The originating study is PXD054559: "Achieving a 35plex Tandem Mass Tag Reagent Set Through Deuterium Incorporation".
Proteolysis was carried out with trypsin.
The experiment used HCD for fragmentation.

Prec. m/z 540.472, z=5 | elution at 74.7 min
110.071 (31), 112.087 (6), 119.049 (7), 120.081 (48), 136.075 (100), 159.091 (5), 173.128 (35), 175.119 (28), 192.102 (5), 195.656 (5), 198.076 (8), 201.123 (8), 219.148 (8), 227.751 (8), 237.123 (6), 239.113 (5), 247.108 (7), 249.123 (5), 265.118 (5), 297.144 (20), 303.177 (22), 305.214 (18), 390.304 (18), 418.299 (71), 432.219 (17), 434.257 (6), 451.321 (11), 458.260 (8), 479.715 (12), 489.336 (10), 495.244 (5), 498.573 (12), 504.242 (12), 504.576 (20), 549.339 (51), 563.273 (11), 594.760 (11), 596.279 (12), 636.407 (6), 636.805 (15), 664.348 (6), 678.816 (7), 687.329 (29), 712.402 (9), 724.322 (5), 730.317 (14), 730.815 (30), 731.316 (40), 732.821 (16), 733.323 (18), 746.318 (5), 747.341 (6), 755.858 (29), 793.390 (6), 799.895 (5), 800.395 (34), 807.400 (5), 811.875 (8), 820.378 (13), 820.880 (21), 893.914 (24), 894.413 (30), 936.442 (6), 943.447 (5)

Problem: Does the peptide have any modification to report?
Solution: Yes, modified as follows: a TMTpro tag on the N-terminus.

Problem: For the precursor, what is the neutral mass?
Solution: With 1.00728 as the proton mass, (m/z − 1.00728) × 5 = 2697.324 Da.

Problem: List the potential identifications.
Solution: (tmtpro)-IMYTVFEHTFHVREGDEQR
Match confidence: very strong, 99%
Could also be: none

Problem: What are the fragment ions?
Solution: [(110.071, "Imm-H"), (112.087, "Imm-R-NH3"), (120.081, "Imm-F"), (136.075, "Imm-Y"), (173.128, "internal-TV-CO"), (175.119, "y1"), (201.123, "internal-TV"), (239.113, "internal-HT"), (249.123, "internal-TF"), (265.118, "y4-H2O 2+"), (297.144, "y7 3+"), (303.177, "y2"), (305.214, "whole tag"), (390.304, "a1"), (418.299, "b1"), (432.219, "y3"), (504.242, "y12 3+"), (504.576, "y12 3+ iso1"), (549.339, "b2"), (563.273, "y9 2+"), (596.279, "y14 3+"), (636.805, "y10 2+"), (678.816, "y11-NH3 2+"), (687.329, "y11 2+"), (712.402, "b3"), (747.341, "y12-NH3 2+"), (755.858, "y12 2+"), (811.875, "y13-NH3 2+"), (820.378, "y13 2+"), (820.880, "y13 2+ iso1"), (893.914, "y14 2+"), (894.413, "y14 2+ iso1"), (943.447, "y15 2+")]

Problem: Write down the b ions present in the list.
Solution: b1, b2 and b3.